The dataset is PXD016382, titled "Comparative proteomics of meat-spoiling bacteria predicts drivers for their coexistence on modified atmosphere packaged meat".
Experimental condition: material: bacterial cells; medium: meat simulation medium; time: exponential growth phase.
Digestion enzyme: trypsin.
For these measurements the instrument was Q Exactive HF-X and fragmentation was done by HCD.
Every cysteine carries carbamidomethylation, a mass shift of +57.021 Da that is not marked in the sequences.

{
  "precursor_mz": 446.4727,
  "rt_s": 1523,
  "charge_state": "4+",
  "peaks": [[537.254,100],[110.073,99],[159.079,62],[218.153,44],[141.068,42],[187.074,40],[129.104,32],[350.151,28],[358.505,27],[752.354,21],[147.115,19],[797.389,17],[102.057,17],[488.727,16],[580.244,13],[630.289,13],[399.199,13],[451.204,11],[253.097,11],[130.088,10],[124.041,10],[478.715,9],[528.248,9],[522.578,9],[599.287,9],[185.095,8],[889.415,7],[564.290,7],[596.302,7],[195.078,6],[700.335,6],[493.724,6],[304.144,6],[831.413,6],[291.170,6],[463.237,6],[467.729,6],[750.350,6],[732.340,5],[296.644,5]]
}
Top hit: PDHIEGTVHPTHEDAK
Match confidence: 0.99
Lower-ranked matches: -
Modified residues: none; Chemical formula: C76H115N23O27; Calculated monoisotopic mass: 1781.8333 Da; Share of listed intensity explained: 48%; Bonds covered: 10 of 15; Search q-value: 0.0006; Source protein: Cupin type-2 domain-containing protein (BN424_mp0067, A0A1Z5AYQ9); Species: Carnobacterium maltaromaticum; Neutral mass: 1781.862 Da; Order not fixed by the main ion series: P1-H3, G6-T7, H12-D14
Peak labels: 102.057 immonium E, 110.073 immonium H, 129.104 y1-H2O, 130.088 y1-NH3, 147.115 y1, 185.095 a2, 195.078 b2-H2O, 218.153 y2, 296.644 b5++, 350.151 b3, 399.199 y7++, 463.237 b4, 467.729 y8++, 522.578 b14+++, 580.244 int(PTHED), 596.302 y11++, 599.287 y5, 700.335 y6, 732.340 b7-H2O, 750.350 b7, 797.389 y7, 831.413 b8-H2O